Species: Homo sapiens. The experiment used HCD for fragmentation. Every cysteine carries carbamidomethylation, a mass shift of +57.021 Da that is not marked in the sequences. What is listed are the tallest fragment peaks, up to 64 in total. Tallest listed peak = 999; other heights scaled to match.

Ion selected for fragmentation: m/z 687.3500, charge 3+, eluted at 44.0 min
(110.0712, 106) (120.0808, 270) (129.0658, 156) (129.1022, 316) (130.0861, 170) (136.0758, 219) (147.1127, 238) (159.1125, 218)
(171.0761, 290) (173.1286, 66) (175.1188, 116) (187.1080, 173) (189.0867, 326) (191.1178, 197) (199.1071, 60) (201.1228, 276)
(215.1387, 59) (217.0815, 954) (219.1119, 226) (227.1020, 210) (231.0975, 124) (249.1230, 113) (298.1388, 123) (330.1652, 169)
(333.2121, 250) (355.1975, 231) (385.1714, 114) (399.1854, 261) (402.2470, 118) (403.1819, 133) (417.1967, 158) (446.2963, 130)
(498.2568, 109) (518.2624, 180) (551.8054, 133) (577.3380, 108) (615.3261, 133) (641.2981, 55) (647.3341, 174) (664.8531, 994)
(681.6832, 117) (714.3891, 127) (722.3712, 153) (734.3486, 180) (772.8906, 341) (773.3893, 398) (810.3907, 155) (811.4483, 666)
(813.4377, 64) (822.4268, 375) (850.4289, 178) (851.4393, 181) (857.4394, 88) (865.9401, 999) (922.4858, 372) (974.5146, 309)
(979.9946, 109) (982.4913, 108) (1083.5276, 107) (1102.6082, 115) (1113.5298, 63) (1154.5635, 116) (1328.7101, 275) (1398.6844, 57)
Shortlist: {"TDISVTDPEKYPHMLSVK": "firm"}
Modified residues: none; Chemical formula: C91H146N22O30S; Mass error: -0.7 ppm; Intensity explained: 75%; Cleavages seen: 15 of 17; Protein's organism: Homo sapiens; Precursor neutral mass: 2059.028 Da
Labelled peaks:
(110.0712, 106) [H immonium] (120.0808, 270) [?] (129.0658, 156) [?] (129.1022, 316) [y1-H2O] (130.0861, 170) [y1-NH3] (136.0758, 219) [Y immonium] (147.1127, 238) [y1] (159.1125, 218) [int SV-CO]
(171.0761, 290) [?] (173.1286, 66) [int IS-CO] (175.1188, 116) [?] (187.1080, 173) [int SV] (189.0867, 326) [a2] (191.1178, 197) [?] (199.1071, 60) [int PE-CO] (201.1228, 276) [int IS]
(215.1387, 59) [y4-NH3²⁺] (217.0815, 954) [b2] (219.1119, 226) [?] (227.1020, 210) [int PE] (231.0975, 124) [?] (249.1230, 113) [?] (298.1388, 123) [?] (330.1652, 169) [b3]
(333.2121, 250) [y3] (355.1975, 231) [int PEK] (385.1714, 114) [?] (399.1854, 261) [b4-H2O] (402.2470, 118) [?] (403.1819, 133) [int SVTD] (417.1967, 158) [b4] (446.2963, 130) [y4]
(498.2568, 109) [b5-H2O] (518.2624, 180) [int PEKY] (551.8054, 133) [y9²⁺] (577.3380, 108) [y5] (615.3261, 133) [y16³⁺] (641.2981, 55) [?] (647.3341, 174) [?] (664.8531, 994) [y11²⁺]
(681.6832, 117) [?] (714.3891, 127) [y6] (722.3712, 153) [y12²⁺] (734.3486, 180) [?] (772.8906, 341) [y13²⁺] (773.3893, 398) [y13²⁺ iso1] (810.3907, 155) [?] (811.4483, 666) [y7]
(813.4377, 64) [?] (822.4268, 375) [y14²⁺] (850.4289, 178) [?] (851.4393, 181) [?] (857.4394, 88) [?] (865.9401, 999) [y15²⁺] (922.4858, 372) [y16²⁺] (974.5146, 309) [y8]
(979.9946, 109) [y17²⁺] (982.4913, 108) [?] (1083.5276, 107) [?] (1102.6082, 115) [y9] (1113.5298, 63) [?] (1154.5635, 116) [?] (1328.7101, 275) [y11] (1398.6844, 57) [?]